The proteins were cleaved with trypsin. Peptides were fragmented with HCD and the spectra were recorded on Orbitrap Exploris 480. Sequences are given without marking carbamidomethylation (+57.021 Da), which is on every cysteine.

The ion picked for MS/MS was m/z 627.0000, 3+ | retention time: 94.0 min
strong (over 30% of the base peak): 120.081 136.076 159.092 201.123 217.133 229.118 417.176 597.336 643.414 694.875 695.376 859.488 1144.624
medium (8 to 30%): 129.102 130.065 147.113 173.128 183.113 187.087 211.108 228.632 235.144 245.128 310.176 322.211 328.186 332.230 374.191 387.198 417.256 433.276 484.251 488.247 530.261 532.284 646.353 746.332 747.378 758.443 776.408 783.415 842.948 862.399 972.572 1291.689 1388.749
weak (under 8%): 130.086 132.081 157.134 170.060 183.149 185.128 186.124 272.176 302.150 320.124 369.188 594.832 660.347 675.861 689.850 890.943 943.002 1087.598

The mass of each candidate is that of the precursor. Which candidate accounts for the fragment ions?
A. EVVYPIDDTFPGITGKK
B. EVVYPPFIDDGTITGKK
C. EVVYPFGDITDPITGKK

Result: C, EVVYPFGDITDPITGKK.

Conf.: 99%
Identified fragments:
136.076 imm(Y)
201.123 a2
643.414 y6
695.376 y13^2 M+1
694.875 y13^2
229.118 b2
417.176 internal PFGD
1144.624 y11
217.133 internal PF-28
859.488 y8
120.081 imm(F)
129.102 y1-18
776.408 y14^2
433.276 y4
1291.689 y12
245.128 internal PF
972.572 y9
758.443 y7
328.186 b3
530.261 internal PFGDI
147.113 y1
211.108 b2-18
646.353 y12^2
310.176 b3-18
322.211 y6^2
1388.749 y13
332.230 y3
130.086 y1-17
1087.598 y10
302.150 internal PFG
186.124 internal GK
320.124 internal FGD